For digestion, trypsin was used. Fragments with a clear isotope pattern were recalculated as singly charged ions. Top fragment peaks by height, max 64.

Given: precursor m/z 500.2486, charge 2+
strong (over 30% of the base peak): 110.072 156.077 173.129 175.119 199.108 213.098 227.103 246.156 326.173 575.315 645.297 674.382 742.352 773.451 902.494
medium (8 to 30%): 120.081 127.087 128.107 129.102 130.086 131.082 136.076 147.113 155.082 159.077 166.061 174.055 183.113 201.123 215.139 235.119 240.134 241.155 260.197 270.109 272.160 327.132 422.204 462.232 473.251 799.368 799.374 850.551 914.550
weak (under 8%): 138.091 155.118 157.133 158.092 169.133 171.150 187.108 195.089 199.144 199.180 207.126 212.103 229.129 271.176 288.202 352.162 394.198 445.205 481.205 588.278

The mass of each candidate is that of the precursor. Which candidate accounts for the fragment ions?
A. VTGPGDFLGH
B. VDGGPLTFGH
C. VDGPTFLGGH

A, peptide VTGPGDFLGH.

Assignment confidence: 0.99
Ions assigned: {"Imm-H": 110.072, "Imm-F": 120.081, "y1": 156.077, "a2": 173.129, "b2-H2O": 183.113, "y2-H2O": 195.089, "b2": 201.123, "int(GPG)": 212.103, "y2": 213.098, "b3-H2O": 240.134, "int(PGD)": 270.109, "int(GPGD)": 327.132, "y4": 473.251, "y5": 588.278, "y6": 645.297, "y7": 742.352, "y8": 799.374}